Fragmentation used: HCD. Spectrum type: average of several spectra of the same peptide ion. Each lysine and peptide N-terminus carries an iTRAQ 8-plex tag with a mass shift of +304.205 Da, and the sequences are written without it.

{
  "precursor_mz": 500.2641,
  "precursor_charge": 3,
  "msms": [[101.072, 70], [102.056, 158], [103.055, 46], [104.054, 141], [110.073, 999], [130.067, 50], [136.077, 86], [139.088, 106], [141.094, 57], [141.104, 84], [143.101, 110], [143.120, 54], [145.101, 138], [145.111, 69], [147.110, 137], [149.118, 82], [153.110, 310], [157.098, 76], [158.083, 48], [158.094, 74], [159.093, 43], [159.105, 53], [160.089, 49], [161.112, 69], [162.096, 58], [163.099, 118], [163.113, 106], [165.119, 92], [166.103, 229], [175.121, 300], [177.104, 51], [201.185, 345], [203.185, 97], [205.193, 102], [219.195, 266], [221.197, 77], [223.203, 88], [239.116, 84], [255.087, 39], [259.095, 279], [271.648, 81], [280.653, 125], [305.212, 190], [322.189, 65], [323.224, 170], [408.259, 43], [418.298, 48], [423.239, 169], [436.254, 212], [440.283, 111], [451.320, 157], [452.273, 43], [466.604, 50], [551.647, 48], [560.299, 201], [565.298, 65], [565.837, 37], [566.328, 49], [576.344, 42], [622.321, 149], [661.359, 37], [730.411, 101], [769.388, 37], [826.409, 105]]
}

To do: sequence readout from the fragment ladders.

A neutral mass of 1497.770 Da follows from the precursor at m/z 500.2641 with charge 3+.

y ions: C-terminus first, starting mass water plus a proton (19.018):
y1 175.121: +156.103 = R
y2 322.189: +147.068 = F
y3 423.239: +101.050 = T
y4 560.299: +137.060 = H
y6 730.411: +170.112 = a gap (could be A + V, or G + L/I, in either order)
MH+ - last y ion: 768.37 = a gap that this step does not resolve

Beginning at a proton (1.007), read the b ions from the N-terminus:
b1 436.254: +435.247 = M with the terminal +304.21
b2 565.298: +129.044 = E
b3 622.321: +57.023 = G
b4 769.388: +147.067 = F
b5 826.409: +57.021 = G

Joining the ladders at b 826.409 and y 560.299: 113.08 = L/I

Spectrum assigned to MEGFGIHTFR (calc. 1497.771 Da). The mass differences alone cannot distinguish L from I.

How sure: almost certain
Peak identities:
110.073,imm. H
175.121,y1+
436.254,b1+
560.299,y4+
305.212,tag ion
423.239,y3+
102.056,imm. E
622.321,b3+
104.054,imm. M
280.653,y4++
826.409,b5+
730.411,y6+
271.648,y4-H2O++
158.094,y1-NH3+
322.189,y2+
565.298,b2+
408.259,a1+
769.388,b4+